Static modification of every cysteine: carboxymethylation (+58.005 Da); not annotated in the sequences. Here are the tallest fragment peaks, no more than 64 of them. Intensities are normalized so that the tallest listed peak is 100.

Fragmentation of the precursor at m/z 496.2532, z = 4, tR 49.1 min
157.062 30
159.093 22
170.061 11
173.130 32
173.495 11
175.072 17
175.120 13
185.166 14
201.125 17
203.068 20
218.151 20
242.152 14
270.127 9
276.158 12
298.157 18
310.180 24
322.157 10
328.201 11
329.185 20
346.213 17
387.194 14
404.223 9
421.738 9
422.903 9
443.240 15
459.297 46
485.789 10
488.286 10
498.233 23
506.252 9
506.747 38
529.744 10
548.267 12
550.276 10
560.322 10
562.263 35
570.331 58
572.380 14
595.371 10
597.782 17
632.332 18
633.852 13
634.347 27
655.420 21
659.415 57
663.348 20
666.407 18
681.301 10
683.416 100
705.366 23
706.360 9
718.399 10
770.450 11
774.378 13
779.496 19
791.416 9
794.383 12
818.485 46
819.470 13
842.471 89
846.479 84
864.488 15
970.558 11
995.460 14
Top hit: WYHGHISGGQAESLLQAK (very high, 99%)
Formula: C89H132N26O26; Mass error: +1.6 ppm; Intensity explained: 33%; Bond coverage: 10 of 17; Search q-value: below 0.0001; From protein: Tyrosine-protein phosphatase non-receptor type 6 (Ptpn6, P29351); Protein positions: 110-127; Observed mass: 1980.984 Da
Annotated peaks:
| m/z | ion |
|---|---|
| 159.093 | immonium W |
| 201.125 | y2-NH3 |
| 218.151 | y2 |
| 322.157 | a2 |
| 328.201 | y3-H2O |
| 329.185 | y3-NH3 |
| 346.213 | y3 |
| 421.738 | y8-NH3^2+ |
| 459.297 | y4 |
| 498.233 | b9^2+ |
| 562.263 | b10^2+ |
| 572.380 | y5 |
| 597.782 | b11^2+ |
| 659.415 | y6 |
| 681.301 | b5 |
| 770.450 | y7-H2O |
| 794.383 | b6 |
| 842.471 | y8-NH3 |
| 995.460 | b9 |

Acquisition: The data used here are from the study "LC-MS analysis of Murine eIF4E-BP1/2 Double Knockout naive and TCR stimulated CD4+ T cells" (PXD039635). Taxon: Mus musculus. Experimental condition: material: CD4+ T cells. The digestion used trypsin. Acquisition was done on Orbitrap Fusion.